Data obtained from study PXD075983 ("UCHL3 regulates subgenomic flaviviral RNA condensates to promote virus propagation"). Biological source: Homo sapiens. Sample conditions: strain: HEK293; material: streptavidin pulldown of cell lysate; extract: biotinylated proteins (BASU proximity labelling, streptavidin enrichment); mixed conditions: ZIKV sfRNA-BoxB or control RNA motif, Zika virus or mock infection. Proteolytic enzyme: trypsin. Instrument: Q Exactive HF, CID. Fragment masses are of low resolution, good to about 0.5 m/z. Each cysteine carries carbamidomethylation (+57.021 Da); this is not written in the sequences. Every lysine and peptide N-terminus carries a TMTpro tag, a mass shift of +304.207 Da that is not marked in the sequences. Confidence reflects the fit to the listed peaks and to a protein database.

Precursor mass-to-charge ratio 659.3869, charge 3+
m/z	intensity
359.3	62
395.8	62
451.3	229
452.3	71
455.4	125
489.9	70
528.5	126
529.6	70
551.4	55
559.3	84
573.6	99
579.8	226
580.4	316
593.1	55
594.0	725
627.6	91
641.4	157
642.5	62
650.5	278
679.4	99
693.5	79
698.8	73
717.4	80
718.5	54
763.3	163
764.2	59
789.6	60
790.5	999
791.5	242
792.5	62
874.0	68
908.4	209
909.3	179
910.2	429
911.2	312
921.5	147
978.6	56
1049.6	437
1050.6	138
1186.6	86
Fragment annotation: 451.3 (y1 +K) | 580.4 (y2 +E) | 693.5 (y3 +L) | 790.5 (y4 +P) | 528.5 (y7^2 +GAH) | 593.1 (y8^2 +E) | 452.3 (b1 +F) | 551.4 (b2 +V) | 679.4 (b3 +Q) | 921.5 (b5 +LE) | 978.6 (b6 +G) | 489.9 (b6^2) | 1049.6 (b7 +A) | 1186.6 (b8 +H) | 594.0 (b8^2) | 698.8 (b10^2 +PL) | 763.3 (y11^2 or b11^2) | 791.5 (y4 iso1) | 1050.6 (b7 iso1)
ID: FVQLEGAHPLEK
Certainty: almost certain, 99%
Alternative assignments: none
PTMs: only the fixed ones | Chemical formula: C79[13C]14H148N18[15N]4O24 | Calculated monoisotopic mass: 1975.1388 Da | Explained intensity: 60% | Backbone bonds with an ion: 11 of 11 | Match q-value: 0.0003 | From protein: Nucleolar complex protein 4 homolog (NOC4L, Q9BVI4) | Organism: Homo sapiens | Precursor neutral mass: 1975.139 Da